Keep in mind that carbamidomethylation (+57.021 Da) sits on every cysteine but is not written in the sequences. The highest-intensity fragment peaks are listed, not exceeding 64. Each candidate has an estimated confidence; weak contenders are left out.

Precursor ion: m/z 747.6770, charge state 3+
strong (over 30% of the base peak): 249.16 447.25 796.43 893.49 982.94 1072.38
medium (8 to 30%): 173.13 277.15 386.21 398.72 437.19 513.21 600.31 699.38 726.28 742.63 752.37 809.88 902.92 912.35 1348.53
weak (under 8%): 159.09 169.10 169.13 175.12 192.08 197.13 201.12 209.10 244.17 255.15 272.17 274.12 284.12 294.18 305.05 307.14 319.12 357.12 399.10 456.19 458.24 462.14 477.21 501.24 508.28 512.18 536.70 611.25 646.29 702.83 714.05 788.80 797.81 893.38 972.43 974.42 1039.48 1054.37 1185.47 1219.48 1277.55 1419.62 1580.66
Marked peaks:
W immonium	159.09
int. PV-CO	169.13
y1	175.12
int. PV	197.13
a2	249.16
y2-NH3	255.15
y2	272.17
int. LC	274.12
b2	277.15
int. PPV	294.18
y3	386.21
y7^2	398.72
int. CTD[Cation:Na]	399.10
b3	437.19
y8^2	447.25
int. CWD	462.14
y4	501.24
int. PPVVD	508.28
int. LCTD[Cation:Na]	512.18
y5	600.31
y11^2	646.29
y6	699.38
y12^2	702.83
y13^2	752.37
y7	796.43
y14^2	809.88
y8	893.49
y15^2	902.92
y16-NH3^2	974.42
y16^2	982.94
y17^2	1039.48
b10	1348.53
Peptide: YLCWDVLCTDPPVVDNPR with a sodium ion in place of a proton (+21.982 Da); the site is not settled (confidence 90%)
Species: Mus musculus
Observed mass: 2240.009 Da

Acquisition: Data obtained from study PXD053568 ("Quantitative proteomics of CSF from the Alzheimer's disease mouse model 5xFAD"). The specimen is from Mus musculus. Experimental condition: material: cerebrospinal fluid. The peptides result from digestion with trypsin. The instrument in this experiment was Q Exactive HF; ions were fragmented by HCD.